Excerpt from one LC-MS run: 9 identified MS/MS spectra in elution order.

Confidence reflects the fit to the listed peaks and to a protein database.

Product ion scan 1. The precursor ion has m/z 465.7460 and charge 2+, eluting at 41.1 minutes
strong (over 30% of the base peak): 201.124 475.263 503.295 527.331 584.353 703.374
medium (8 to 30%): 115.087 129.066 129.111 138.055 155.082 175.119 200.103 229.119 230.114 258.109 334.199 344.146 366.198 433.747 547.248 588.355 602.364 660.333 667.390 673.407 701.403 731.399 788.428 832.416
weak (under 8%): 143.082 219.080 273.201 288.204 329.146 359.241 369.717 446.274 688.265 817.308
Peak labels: y1 175.119 | y2 288.204 | y3 359.241 | y5 527.331 | y6 584.353 | y7(2+) 366.198 | b2 129.066 | b3 200.103 | y7-CH4SO 667.390 | y7-CH4SO(2+) 334.199 | p-CH4SO(2+) 433.747
Assignment: GAAM(ox)GPAALR (firm, 99%)
Mass error: +2.3 ppm
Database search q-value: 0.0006
Source protein: Arginase (argI, Q2K3I8)
Likely co-fragmented peptide: AADAVGAVTR (2+, m/z 465.75): b2 143.082 | b3 258.109 | b4 329.146 | y4 446.274 | y5 503.295 | y6 602.364 | y8 788.428

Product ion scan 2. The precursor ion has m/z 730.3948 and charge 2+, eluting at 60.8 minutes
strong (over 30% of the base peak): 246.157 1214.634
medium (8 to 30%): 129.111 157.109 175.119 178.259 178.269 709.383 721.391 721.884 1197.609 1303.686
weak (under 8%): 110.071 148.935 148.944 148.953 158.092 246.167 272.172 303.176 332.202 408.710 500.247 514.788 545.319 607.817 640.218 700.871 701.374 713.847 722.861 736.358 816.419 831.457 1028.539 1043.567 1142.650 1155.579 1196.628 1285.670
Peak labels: y1 175.119 | y2 246.157 | y9 1043.567 | y11 1303.686 | b6 816.419 | b6(2+) 408.710 | b8(2+) 514.788 | b10 1214.634 | b10(2+) 607.817 | b11 1285.670 | y1-H2O 157.109 | y1-NH3 158.092 | b10-H2O 1196.628 | b10-NH3 1197.609 | p-H2O(2+) 721.391 | p-NH3(2+) 721.884 | imm H 110.071
Assignment: RPYYHVVLADAR (firm, 99%)
Mass error: +1.3 ppm
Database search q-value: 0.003
Source protein: Small ribosomal subunit protein bS16 (rpsP, Q2K382)

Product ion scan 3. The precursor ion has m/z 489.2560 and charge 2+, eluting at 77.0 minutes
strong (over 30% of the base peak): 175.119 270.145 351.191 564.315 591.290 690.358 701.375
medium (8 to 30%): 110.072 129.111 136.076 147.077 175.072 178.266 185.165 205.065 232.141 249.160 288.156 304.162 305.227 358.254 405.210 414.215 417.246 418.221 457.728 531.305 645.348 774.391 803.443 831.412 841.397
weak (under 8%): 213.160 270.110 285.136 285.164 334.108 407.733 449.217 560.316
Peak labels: y1 175.119 | y2 304.162 | y3 405.210 | y4 591.290 | y5 690.358 | y6 803.443 | b2 175.072 | b3 288.156 | b3-H2O 270.145 | a2 147.077
Assignment: SSLVWTER (firm, 99%)
Mass error: -0.4 ppm
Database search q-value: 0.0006
Source protein: Probable FAD-dependent monooxygenase protein (RHE_CH03976, Q2K365)
Likely co-fragmented peptide: YLHFLER (2+, m/z 489.26): b3 414.215 | y3 417.246 | y4 564.315 | y5 701.375

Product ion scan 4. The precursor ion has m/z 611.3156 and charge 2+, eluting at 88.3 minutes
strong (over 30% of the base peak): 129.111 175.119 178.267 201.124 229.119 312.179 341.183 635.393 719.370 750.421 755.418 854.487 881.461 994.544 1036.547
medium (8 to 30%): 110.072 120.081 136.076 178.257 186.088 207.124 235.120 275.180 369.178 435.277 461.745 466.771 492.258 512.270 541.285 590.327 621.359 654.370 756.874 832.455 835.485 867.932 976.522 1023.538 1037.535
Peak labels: y1 175.119 | y6 590.327 | y7 719.370 | y8 832.455 | y10 1036.547 | b2 186.088 | imm F 120.081
Assignment: GQGFLETTVGGR (good, 90%)
Mass error: +1.4 ppm
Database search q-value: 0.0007
Source protein: Probable transcriptional regulator protein, AraC family (RHE_CH02597, Q2K717)

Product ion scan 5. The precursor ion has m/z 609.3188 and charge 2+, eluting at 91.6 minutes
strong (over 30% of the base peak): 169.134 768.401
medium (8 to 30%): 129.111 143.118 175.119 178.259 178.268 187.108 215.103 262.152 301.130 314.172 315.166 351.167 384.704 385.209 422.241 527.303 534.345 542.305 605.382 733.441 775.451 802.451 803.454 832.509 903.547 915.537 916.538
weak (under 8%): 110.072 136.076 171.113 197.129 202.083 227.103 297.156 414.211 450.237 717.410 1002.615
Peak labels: y1 175.119 | y6 542.305 | y8 768.401 | y8(2+) 384.704 | b4 351.167 | b5 450.237 | a5 422.241
Assignment: (pyro)-QAAPVPEPAAAGR (good, 90%)
Mass error: +2.5 ppm
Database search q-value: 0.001
Source protein: Hypothetical conserved protein (RHE_PE00170, Q2K0G3)

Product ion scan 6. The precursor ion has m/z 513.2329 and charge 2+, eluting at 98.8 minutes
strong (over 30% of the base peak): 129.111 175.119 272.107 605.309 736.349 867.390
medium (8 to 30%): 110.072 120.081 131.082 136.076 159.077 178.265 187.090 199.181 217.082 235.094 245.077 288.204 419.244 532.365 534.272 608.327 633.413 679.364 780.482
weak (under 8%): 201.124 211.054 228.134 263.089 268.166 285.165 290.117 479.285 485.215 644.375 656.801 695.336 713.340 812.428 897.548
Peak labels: y1 175.119 | y2 288.204 | y3 419.244 | y4 534.272 | y5 605.309 | y6 736.349 | y7 867.390 | b2 159.077 | b3 290.117 | b3-H2O 272.107 | a2 131.082 | internal MM-CO 235.094 | internal MM 263.089
Assignment: GTMMADMLR (firm, 99%)
Mass error: +0.8 ppm
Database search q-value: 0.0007
Source protein: Hypothetical conserved protein (RHE_CH03019, Q2K5V0)

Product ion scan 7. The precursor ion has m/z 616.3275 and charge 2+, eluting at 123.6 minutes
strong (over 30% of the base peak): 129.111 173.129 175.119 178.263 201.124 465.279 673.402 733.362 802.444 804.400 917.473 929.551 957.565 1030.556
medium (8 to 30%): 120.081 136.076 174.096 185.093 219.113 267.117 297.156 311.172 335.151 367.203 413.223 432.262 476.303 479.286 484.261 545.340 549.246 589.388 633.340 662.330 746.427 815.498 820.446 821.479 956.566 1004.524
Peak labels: y1 175.119 | y2 335.151 | y4 549.246 | y5 662.330 | y6 733.362 | y7 804.400 | y9 1004.524 | b4-H2O 297.156
Assignment: AGVSIAAIVDC(cam)R (firm, 99%)
Mass error: +1.1 ppm
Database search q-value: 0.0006
Source protein: Sarcosine oxidase alpha subunit protein (soxAch, Q2K480)

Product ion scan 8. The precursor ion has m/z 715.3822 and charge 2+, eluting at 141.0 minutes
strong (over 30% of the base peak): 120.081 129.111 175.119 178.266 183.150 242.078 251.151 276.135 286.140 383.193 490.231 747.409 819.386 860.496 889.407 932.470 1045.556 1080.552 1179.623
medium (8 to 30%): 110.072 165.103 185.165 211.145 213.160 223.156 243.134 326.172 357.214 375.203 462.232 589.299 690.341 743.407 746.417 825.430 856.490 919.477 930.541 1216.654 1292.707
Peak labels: y1 175.119 | y4 462.232 | y6 690.341 | y7 819.386 | y8 932.470 | y9 1045.556 | b3 286.140
Assignment: VADVLLELDGETR (firm, 99%)
Mass error: +2.7 ppm
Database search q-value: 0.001
Source protein: Magnesium transporter MgtE (mgtE, Q2KAL9)

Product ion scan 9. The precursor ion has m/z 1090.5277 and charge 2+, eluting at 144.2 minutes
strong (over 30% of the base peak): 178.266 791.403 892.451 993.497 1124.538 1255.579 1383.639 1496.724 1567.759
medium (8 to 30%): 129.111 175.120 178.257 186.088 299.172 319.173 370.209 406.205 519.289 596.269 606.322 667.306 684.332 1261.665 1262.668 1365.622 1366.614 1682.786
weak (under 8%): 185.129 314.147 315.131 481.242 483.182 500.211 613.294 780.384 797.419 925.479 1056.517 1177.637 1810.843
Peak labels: y1 175.120 | y3 319.173 | y4 406.205 | y5 519.289 | y6 606.322 | y8 791.403 | y9 892.451 | y10 993.497 | y11 1124.538 | y12 1255.579 | y13 1383.639 | y14 1496.724 | y15 1567.759 | y16 1682.786 | y17 1810.843 | b2 185.129 | b3 299.172 | b4 370.209 | b6 613.294 | b7 684.332 | b8 797.419 | b9 925.479 | b10 1056.517 | y13-H2O 1365.622 | y13-NH3 1366.614 | b5-NH3 481.242 | b6-NH3 596.269 | b7-NH3 667.306 | b8-NH3 780.384 | internal AN 186.088 | internal NAQ 314.147 | internal AQD 315.131
Assignment: LANAQDALQMMTTGQSLSGSR (firm, 99%)
Mass error: +2.2 ppm
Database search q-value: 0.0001
Source protein: Enoyl-CoA hydratase protein (fadB2, Q2KCQ9)

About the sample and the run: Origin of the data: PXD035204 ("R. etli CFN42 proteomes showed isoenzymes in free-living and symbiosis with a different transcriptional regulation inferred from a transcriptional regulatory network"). Species sampled: Rhizobium etli CFN 42. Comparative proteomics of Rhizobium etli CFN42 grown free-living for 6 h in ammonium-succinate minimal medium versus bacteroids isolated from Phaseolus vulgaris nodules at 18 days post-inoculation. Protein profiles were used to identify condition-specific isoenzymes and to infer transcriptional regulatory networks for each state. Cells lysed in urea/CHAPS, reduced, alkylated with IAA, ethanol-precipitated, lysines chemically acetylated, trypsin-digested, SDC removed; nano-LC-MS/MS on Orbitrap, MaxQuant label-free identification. Recorded for this sample: strain: CFN42; material: free-living cells; setting: free-living culture; time: 6 h growth; medium: minimal medium with ammonium chloride and succinate. Proteolysis was carried out with trypsin. Fragment spectra were generated by HCD and measured on LTQ.